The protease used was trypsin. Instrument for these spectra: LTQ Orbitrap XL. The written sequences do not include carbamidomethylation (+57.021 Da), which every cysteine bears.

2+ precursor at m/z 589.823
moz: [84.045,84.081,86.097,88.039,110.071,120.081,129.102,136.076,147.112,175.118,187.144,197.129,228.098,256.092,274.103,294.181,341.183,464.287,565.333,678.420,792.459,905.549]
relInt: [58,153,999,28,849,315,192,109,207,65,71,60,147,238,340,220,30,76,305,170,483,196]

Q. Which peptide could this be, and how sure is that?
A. DGTLNLTGLFK 99%

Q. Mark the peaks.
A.
84.081,imm. K-NH3
86.097,imm. L/I
88.039,a1+
120.081,imm. F
129.102,y1-H2O+
147.112,y1+
256.092,b3-H2O+
274.103,b3+
294.181,y2+
464.287,y4+
565.333,y5+
678.420,y6+
792.459,y7+
905.549,y8+

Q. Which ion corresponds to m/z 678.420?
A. m/z 678.420: y6+, the last 6 residues (LTGLFK), charge 1+.

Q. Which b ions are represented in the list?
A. b3.

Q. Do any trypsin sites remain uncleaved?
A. The peptide contains none.